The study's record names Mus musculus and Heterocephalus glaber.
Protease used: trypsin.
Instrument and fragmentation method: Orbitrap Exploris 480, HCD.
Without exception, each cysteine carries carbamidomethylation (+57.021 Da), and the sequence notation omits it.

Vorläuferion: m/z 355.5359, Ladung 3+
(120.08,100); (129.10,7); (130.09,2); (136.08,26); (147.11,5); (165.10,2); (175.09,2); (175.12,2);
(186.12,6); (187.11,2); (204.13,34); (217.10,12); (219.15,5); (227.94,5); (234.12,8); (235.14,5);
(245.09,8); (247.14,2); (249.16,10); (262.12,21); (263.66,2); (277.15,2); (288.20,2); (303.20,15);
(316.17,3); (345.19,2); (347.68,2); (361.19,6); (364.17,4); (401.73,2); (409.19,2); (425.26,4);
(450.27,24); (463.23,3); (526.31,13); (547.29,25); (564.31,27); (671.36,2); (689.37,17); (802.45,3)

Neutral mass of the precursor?
A neutral mass of 1063.586 Da follows from (m/z − 1.00728) × 3.

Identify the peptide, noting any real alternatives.
VYLYTHLR
ID confidence: very strong, 99%

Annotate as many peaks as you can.
| m/z | ion |
|---|---|
| 136.08 | Y immonium |
| 689.37 | y_5 |
| 526.31 | y_4 |
| 235.14 | a_2 |
| 425.26 | y_3 |
| 802.45 | y_6 |
| 175.12 | y_1 |
| 401.73 | y_6++ |
| 345.19 | y_5++ |
| 671.36 | y_5-H2O |
| 288.20 | y_2 |
| 263.66 | y_4++ |

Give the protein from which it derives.
Uncharacterized protein KIAA0513 (Kiaa0513, Q8R0A7, Mus musculus), residues 285 to 292 (shared; other genes: 1).

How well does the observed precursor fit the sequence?
Compared with the calculated m/z (355.5344), the error amounts to +4.1 ppm.